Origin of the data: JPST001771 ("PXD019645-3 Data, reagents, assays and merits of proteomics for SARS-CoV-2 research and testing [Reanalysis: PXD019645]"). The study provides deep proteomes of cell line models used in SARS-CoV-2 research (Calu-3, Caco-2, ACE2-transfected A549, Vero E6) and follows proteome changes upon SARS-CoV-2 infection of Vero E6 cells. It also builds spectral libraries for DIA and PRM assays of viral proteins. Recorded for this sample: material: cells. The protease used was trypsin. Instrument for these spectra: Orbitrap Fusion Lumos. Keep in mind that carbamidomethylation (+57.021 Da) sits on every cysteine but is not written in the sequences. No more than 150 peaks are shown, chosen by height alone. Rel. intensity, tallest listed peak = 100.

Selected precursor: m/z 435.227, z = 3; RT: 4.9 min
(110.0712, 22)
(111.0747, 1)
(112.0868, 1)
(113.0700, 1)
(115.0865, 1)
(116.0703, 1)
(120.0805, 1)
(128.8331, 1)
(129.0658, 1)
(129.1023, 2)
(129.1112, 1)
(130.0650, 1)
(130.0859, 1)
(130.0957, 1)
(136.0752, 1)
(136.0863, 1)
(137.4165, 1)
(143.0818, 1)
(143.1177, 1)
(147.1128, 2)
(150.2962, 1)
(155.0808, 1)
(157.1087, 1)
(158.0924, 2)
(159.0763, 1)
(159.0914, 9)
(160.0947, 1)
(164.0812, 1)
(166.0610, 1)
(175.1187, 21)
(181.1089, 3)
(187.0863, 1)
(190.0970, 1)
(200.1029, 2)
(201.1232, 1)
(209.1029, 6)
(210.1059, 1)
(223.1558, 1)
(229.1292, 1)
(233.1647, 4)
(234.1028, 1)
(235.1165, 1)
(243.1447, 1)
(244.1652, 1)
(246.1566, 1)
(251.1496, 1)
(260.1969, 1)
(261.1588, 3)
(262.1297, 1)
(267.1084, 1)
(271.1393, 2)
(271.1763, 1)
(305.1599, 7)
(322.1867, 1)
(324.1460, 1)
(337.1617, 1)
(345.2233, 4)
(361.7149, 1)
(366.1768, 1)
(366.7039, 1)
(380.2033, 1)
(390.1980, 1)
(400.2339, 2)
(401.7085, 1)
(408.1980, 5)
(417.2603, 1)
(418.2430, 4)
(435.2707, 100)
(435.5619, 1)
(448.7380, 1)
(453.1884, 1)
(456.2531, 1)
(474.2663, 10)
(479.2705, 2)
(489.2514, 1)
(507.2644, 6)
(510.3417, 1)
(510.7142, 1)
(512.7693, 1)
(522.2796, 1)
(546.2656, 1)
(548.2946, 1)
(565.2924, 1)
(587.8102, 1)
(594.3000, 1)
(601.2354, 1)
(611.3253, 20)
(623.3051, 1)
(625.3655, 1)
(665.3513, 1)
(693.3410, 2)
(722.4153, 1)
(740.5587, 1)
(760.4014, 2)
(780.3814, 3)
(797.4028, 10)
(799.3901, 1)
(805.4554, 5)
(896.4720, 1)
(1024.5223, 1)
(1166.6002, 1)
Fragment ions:
175.1187 y1 +R
246.1566 y2 +A
345.2233 y3 +V
474.2663 y4 +E
611.3253 y5 +H
797.4028 y6 +W
896.4720 y7 +V
448.7380 y7 2+
1024.5223 y9 +GA
512.7693 y9 2+
1166.6002 y11 +AA
209.1029 b2 +HA
337.1617 b4 +AG
408.1980 b5 +A
507.2644 b6 +V
693.3410 b7 +W
157.1087 y1-H2O
158.0924 y1-NH3
229.1292 y2-NH3
456.2531 y4-H2O
594.3000 y5-NH3
780.3814 y6-NH3
390.1980 y6-H2O 2+
262.1297 b3-H2O
489.2514 b6-H2O
181.1089 a2
380.2033 a5
479.2705 a6
665.3513 a7
115.0865 AA-CO internal
129.0658 AG internal
143.0818 AA internal
200.1029 AAG internal
267.1084 HE internal
271.1393 AAGA internal
324.1460 WH internal
366.1768 HEV internal
453.1884 WHE internal
110.0712 immonium H
112.0868 immonium R-NH3
159.0914 immonium W
111.0747 immonium H isotope
160.0947 immonium W isotope
210.1059 b2 isotope
Top hit: HAAGAVWHEVAR
Certainty: 0.99
Alternative assignments: -
PTMs: none
Elemental formula: C58H86N20O15
Explained intensity: 49%
Bond coverage: 11 of 11
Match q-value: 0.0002
Measured neutral mass: 1302.659 Da
Stretches of unproven order: none